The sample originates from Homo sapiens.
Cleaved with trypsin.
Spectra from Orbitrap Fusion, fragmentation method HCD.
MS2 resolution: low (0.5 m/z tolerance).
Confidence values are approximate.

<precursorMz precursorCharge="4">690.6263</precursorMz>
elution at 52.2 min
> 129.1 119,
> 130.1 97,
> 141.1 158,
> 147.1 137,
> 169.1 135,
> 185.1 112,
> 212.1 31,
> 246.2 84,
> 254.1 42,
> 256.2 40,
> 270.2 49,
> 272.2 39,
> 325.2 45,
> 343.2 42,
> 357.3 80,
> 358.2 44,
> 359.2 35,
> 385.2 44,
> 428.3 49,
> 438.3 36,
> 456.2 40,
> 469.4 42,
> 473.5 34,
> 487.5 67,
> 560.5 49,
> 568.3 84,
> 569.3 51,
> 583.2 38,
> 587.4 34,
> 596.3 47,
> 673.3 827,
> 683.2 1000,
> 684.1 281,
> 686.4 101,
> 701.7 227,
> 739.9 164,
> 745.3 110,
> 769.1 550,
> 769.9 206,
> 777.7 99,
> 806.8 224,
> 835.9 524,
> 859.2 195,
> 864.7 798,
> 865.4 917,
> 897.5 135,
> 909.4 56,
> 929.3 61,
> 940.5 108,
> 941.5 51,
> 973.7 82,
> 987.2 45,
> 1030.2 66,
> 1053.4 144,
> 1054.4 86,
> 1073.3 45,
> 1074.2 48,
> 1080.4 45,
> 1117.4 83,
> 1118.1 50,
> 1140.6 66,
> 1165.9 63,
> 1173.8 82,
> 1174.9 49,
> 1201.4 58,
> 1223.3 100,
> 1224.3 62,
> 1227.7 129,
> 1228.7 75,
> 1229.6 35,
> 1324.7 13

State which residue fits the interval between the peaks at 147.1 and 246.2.
For a gap of 99.1, the match is valine (V), with residue mass 99.1.

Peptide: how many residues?
It contains 26 residues.

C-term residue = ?
The residue is lysine (K).

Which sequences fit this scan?
APSSLSDAVPQRADHRVVGTIDQLVK [99%]

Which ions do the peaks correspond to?
147.1 y1; 246.2 y2; 1227.7 y11; 683.2 y12(2+); 701.7 y19(3+); 739.9 y20(3+); 769.1 y21(3+); 806.8 y22(3+); 864.7 y24(3+); 169.1 b2; 256.2 b3; 343.2 b4; 456.2 b5; 1053.4 b11; 129.1 y1-H2O; 469.4 y4-H2O; 325.2 b4-H2O; 438.3 b5-H2O; 141.1 a2; 835.9 b16-H2O(2+) or y23(3+); 686.4 precursor-H2O(4+); 1054.4 b11 iso1; 1228.7 y11 iso1

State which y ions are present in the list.
y1, y2, y11, y12, y19, y20, y21, y22 and y24.

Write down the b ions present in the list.
b2, b3, b4, b5 and b11.

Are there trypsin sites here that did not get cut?
Missed cleavages: 2; C-terminal to R12 and R16.